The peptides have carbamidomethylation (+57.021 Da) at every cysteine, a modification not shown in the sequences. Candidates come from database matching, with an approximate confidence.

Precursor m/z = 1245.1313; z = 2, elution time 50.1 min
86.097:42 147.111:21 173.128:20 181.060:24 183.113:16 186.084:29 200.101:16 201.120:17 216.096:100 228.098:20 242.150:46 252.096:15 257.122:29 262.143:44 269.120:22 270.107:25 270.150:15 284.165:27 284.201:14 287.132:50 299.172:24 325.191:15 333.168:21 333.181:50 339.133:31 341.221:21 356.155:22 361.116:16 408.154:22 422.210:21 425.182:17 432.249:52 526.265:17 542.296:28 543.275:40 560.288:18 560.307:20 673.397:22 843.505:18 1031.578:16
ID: SQASSLGQAIANTNDGMGIIQVADK
How sure: probable
Molecular formula: C102H173N31O39S | Precursor mass error: +10.2 ppm | Bond coverage: 10 of 24 | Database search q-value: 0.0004 | Source protein: Flagellin A (flaA, P0A0S1) | Position in protein: 56-80 | Species: Helicobacter pylori | Precursor neutral mass: 2488.248 Da | Order not fixed by the main ion series: S1-Q2, S4-D15, G16-M17, G18-I19
Matched peaks: 147.111 y1; 262.143 y2; 333.181 y3; 432.249 y4; 560.307 y5; 673.397 y6; 843.505 y8; 1031.578 y10; 216.096 b2; 287.132 b3; 542.296 y5-H2O; 543.275 y5-NH3; 269.120 b3-H2O; 270.107 b3-NH3; 356.155 b4-H2O; 200.101 internal QA; 242.150 internal IQ; 257.122 internal GQA; 284.201 internal GII; 299.172 internal LGQ; 341.221 internal IQV; 361.116 internal DGMG; 86.097 Imm-L/I

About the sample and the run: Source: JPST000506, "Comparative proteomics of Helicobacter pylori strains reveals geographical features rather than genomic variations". Sample conditions: organism: Helicobacter pylori. Proteins were cut into peptides with trypsin.